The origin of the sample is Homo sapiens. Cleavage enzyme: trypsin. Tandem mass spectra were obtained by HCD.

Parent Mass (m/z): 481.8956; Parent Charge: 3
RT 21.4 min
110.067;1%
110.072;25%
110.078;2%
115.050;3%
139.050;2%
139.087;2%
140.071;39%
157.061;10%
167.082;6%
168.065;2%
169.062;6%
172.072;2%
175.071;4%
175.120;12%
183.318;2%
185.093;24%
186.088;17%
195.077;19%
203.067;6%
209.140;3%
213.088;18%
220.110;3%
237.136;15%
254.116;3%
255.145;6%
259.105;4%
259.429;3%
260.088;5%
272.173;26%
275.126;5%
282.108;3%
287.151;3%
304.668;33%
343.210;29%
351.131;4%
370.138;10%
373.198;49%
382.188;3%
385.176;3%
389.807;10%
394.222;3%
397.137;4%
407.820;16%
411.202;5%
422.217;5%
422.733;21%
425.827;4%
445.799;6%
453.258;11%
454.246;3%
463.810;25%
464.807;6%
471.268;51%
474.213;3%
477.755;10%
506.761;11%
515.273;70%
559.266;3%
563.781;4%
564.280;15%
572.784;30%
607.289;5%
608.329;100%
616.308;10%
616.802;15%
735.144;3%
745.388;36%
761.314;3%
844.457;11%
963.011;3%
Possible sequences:
* (-17.03)-QTSDGQVHHQAPR (0.99)
PTMs: cyclisation to pyroglutamate on the N-terminus | Precursor error: -0.1 ppm | Protein match: Lebercilin (LCA5, Q86VQ0) | Protein positions: 54-66 | Neutral mass: 1442.665 Da | Residues whose order the peaks leave open: Q1-T2, G5-Q6
What each peak is:
y5: 608.329
y9++: 515.273
y4: 471.268
y6++: 373.198
y6: 745.388
y5++: 304.668
y10++: 572.784
y3: 343.210
y2: 272.173
immonium H: 110.072
a2: 185.093
y7++: 422.733
b2-H2O: 195.077
b2: 213.088
int(GQ): 186.088
int(VH): 237.136
y1: 175.120
y9-NH3++: 506.761
y7: 844.457
y4-H2O: 453.258
y11++: 616.308
y2-NH3: 255.145
int(SD): 203.067
int(SDG): 260.088
y11+++: 411.202
int(HH): 275.126
int(GQVH): 422.217
int(SD-CO): 175.071
b4-H2O: 397.137
y10-H2O++: 563.781
b3-H2O: 282.108
y4-NH3: 454.246
int(VH-CO): 209.140